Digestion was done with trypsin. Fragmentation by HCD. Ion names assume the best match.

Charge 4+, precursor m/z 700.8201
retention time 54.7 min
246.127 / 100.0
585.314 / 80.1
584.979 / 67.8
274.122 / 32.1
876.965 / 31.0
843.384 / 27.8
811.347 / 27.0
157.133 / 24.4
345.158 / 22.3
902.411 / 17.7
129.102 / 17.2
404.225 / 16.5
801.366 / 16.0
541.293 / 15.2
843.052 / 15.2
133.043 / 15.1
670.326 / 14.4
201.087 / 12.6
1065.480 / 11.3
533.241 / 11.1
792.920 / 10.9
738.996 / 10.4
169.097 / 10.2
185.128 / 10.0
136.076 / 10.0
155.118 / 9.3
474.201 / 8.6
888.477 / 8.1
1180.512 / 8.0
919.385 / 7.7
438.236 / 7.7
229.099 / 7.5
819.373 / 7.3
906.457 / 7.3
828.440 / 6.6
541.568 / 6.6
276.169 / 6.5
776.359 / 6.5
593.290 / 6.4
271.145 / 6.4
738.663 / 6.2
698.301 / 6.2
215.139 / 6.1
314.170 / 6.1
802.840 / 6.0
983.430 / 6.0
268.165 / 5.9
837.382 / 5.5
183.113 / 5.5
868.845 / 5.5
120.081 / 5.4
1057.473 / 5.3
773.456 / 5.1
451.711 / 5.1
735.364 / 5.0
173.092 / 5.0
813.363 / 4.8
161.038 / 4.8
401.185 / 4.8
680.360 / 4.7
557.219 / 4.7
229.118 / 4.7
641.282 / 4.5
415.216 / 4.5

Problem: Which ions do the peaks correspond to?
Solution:
a2: 246.13
b2: 274.12
y22+++ M+1: 843.38
y14++: 811.35
int. LA-CO: 157.13
b3: 345.16
y8: 902.41
y4: 404.23
y7: 801.37
y22+++: 843.05
a1: 133.04
y6: 670.33
int. AE: 201.09
y9: 1065.48
y9++: 533.24
y19+++ M+1: 739.00
int. LA: 185.13
imm Y: 136.08
b4: 474.20
y10: 1180.51
y16++: 919.39
y21+++: 819.37
y2: 276.17
y20+++: 776.36
y5++: 271.15
y19+++: 738.66
y12++: 698.30
int. IT: 215.14
int. LAE: 314.17
y14-NH3++: 802.84
y17++: 983.43
imm F: 120.08
y8++: 451.71
int. AT: 173.09
y7++: 401.19
int. PENTD: 557.22
y11++: 641.28
int. AEIT: 415.22

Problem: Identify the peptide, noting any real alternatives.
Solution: C[+57.0215]LAEITFKTDPENTDYTMEHGATR, 99%

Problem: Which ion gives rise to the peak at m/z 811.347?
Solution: Peak at m/z 811.347, assigned y14++: the last 14 residues (PENTDYTMEHGATR), charge 2+.